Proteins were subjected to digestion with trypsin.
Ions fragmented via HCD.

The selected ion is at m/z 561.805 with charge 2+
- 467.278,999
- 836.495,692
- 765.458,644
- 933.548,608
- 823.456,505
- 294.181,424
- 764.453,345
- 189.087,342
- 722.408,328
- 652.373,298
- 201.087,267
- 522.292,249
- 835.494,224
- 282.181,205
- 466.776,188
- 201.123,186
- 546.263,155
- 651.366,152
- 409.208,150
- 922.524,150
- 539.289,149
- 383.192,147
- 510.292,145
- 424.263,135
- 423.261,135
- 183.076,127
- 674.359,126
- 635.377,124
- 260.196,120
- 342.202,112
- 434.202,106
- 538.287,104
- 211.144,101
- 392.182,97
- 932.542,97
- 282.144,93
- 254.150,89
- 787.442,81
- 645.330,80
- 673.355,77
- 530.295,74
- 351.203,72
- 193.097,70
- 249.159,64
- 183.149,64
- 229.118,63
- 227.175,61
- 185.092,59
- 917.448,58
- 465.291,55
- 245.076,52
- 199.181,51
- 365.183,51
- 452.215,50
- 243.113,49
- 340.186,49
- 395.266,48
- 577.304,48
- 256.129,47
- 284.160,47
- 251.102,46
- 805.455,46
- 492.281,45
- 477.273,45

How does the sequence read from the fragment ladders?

At charge 2+, a precursor m/z of 561.805 gives a neutral mass of 1121.595 Da.

y series, C-terminal residue first, counted from water plus a proton (19.018):
y2 294.181: +275.163 = tentatively F + K, order unknown
y3 409.208: +115.027 = D
y4 522.292: +113.084 = L/I
y5 635.377: +113.085 = L/I
y6 722.408: +87.031 = S
y7 823.456: +101.048 = T
y8 922.524: +99.068 = V
Going from the last y ion to the whole peptide (MH+): 200.08 = tentatively A + E, or C + P, order unknown

What the steps support is <200.08>VTSLLD<275.163>; they leave the rest open. Read L as L or I.

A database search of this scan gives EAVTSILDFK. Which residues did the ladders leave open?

EA accounts for the 200.08 gap (calc. 200.080).
FK accounts for the 275.163 gap (calc. 275.163).
Total: 1121.597 Da calculated, 1121.595 Da from the precursor.

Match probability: 99%
Fragment annotation: 294.181 y2 +FK | 409.208 y3 +D | 522.292 y4 +L | 635.377 y5 +I | 722.408 y6 +S | 823.456 y7 +T | 922.524 y8 +V | 201.087 b2 +EA | 392.182 y3-NH3 | 183.076 b2-H2O | 282.144 b3-H2O | 383.192 b4-H2O | 342.202 ILD internal
Looks chimeric with: TSPALLDYLK, charge 2, m/z 560.82; its peaks: 189.087 b2 | 260.196 y2 | 423.261 y3 | 538.287 y4 | 764.453 y6 | 835.494 y7 | 932.542 y8